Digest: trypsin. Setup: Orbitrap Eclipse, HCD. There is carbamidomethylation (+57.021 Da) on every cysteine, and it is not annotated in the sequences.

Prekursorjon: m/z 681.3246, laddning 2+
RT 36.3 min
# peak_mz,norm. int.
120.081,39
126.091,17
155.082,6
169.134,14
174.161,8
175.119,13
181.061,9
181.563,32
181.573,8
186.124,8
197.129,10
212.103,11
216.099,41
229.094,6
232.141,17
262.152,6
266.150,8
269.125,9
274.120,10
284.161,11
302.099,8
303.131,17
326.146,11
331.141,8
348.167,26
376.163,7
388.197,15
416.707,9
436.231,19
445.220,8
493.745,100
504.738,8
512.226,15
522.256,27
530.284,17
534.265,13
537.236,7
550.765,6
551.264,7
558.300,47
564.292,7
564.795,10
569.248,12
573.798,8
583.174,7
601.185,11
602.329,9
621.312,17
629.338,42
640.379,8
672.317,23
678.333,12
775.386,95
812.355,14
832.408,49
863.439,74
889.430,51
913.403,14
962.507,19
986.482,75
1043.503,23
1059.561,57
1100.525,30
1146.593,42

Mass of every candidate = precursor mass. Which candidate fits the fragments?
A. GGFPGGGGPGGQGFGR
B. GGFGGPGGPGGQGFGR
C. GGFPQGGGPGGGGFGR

The answer is B. Count of matched b and y ions: 14 for A, 19 for B and 6 for C.

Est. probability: 99%
Peak labels: 175.119 = y1, 232.141 = y2, 436.231 = y4, 564.292 = y5, 621.312 = y6, 678.333 = y7, 775.386 = y8, 388.197 = y8++, 832.408 = y9, 416.707 = y9++, 889.430 = y10, 445.220 = y10++, 986.482 = y11, 493.745 = y11++, 1043.503 = y12, 522.256 = y12++, 1100.525 = y13, 550.765 = y13++, 376.163 = b5, 512.226 = b7-H2O, 569.248 = b8-H2O, 348.167 = a5, 672.317 = precursor-H2O++, 155.082 = internal GP, 212.103 = internal GGP, 269.125 = internal GGPG, 120.081 = imm. F, 551.264 = y13++ isotope